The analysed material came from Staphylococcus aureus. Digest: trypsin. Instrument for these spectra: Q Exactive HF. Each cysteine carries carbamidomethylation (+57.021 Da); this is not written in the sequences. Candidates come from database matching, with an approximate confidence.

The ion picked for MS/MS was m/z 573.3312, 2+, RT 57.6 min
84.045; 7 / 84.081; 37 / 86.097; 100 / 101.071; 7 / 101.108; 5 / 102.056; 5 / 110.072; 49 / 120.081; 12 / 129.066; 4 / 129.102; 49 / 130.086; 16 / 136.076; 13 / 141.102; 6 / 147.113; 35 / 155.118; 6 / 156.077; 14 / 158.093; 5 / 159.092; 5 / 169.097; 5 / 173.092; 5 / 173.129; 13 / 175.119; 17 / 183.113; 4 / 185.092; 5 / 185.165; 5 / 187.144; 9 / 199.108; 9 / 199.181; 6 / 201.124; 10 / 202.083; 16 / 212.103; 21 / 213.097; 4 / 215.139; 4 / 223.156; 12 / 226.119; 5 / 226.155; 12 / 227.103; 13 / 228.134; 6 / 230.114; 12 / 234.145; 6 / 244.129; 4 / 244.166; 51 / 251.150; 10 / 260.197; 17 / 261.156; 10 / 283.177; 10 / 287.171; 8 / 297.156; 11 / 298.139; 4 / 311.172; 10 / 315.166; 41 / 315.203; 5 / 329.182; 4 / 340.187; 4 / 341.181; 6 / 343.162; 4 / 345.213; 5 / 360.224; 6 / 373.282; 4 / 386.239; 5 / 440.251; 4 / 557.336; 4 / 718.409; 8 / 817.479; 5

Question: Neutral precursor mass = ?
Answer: Computed: 1144.648 Da. Method: (m/z − 1.00728) × 2.

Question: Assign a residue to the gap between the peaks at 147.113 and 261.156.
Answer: The observed gap, 114.043, agrees with the residue mass of asparagine (N), 114.043.

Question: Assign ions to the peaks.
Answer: 147.11 y1 +K | 261.16 y2 +N | 360.22 y3 +V | 718.41 y7 | 817.48 y8 +V | 129.07 b2 +GA | 230.11 b3 +T | 329.18 b4 +V | 129.10 y1-H2O | 130.09 y1-NH3 | 244.13 y2-NH3 | 212.10 b3-H2O | 311.17 b4-H2O | 101.07 a2 | 84.08 immonium K-NH3 | 86.10 immonium L/I | 101.11 immonium K

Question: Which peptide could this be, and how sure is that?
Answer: GATVVSASLVNK [99%]

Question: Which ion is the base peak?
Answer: It is immonium L/I at m/z 86.097: the immonium ion of leucine or isoleucine.

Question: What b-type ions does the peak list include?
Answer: b2, b3 and b4.

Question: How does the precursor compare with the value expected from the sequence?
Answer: Against the calculated m/z of 573.3299, the error is +2.3 ppm.